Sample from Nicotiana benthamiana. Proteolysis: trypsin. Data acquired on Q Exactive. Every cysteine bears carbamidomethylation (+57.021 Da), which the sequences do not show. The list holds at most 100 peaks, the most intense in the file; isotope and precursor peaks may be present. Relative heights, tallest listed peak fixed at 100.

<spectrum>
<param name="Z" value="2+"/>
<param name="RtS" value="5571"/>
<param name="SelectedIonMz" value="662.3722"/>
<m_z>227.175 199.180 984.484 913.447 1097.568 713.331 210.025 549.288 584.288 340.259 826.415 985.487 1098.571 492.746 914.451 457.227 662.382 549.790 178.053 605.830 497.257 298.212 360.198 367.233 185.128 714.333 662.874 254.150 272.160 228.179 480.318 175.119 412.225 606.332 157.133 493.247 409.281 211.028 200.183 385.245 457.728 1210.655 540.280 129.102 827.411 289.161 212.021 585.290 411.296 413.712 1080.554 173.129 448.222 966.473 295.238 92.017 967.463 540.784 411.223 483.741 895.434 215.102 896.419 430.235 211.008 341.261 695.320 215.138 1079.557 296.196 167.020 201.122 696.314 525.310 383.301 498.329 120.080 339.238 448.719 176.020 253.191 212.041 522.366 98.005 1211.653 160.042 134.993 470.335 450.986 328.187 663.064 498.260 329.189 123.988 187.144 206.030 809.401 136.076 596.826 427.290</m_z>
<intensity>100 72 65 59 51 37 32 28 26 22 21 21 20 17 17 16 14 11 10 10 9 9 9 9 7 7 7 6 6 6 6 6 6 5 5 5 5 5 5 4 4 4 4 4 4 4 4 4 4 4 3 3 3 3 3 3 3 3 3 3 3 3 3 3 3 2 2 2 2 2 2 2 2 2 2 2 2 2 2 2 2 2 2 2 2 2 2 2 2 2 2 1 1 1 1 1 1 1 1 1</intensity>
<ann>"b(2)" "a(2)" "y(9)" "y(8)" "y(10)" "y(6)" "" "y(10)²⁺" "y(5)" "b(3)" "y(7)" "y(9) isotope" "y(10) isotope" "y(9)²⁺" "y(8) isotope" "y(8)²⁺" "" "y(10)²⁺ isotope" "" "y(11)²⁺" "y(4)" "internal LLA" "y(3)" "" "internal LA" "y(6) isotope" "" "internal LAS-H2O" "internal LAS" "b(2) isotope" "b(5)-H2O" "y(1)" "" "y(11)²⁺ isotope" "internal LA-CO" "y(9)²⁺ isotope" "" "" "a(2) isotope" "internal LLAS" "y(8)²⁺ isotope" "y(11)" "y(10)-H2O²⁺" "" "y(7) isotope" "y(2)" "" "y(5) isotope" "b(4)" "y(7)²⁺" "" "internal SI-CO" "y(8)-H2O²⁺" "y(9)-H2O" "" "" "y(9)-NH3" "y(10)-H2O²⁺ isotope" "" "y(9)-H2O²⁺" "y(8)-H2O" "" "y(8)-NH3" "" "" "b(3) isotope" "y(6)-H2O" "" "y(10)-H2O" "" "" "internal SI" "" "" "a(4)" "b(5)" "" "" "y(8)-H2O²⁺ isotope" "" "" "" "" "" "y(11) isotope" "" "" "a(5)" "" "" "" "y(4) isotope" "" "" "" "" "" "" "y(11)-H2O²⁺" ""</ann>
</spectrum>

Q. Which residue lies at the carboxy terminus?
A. Arginine [R].

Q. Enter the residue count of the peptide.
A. Residue count: 12.

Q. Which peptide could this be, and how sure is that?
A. ILLASIESHANR [near certain, 99%]

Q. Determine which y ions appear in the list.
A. y1, y2, y3, y4, y5, y6, y7, y8, y9, y10 and y11.

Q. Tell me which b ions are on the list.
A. b2, b3, b4 and b5.

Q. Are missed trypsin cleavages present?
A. No missed cleavages.

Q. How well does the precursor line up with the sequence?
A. Since the calculated m/z is 662.3726, the error works out to -0.6 ppm.